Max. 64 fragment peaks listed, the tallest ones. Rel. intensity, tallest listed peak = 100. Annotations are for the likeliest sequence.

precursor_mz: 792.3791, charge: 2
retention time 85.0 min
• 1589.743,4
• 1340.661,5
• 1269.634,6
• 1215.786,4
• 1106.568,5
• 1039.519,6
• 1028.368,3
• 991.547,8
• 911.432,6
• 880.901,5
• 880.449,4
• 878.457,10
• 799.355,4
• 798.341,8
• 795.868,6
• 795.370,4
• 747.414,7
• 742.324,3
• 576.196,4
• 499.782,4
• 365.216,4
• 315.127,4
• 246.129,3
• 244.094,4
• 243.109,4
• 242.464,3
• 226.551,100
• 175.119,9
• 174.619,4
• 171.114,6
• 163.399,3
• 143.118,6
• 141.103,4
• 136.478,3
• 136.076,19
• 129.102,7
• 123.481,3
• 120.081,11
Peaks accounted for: 175.119 y1 +R | 747.414 y7 | 878.457 y8 +M | 991.547 y9 +L | 1106.568 y10 +D | 1269.634 y11 +Y | 1340.661 y12 +A | 244.094 b2 +QD | 315.127 b3 +A | 576.196 b5-NH3 | 120.081 imm(F) | 136.076 imm(Y)
Proposed peptide: QDAYDLMTGAFVPR (99%)
Modifications: none
Elemental formula: C70H106N18O22S
Mass error: -0.8 ppm
Intensity explained: 30%
Bond coverage: 7 of 13
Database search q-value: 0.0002

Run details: In terms of species, the sample is from Fomitopsis pinicola. The sample was digested using trypsin. These spectra were measured on Orbitrap Exploris 480.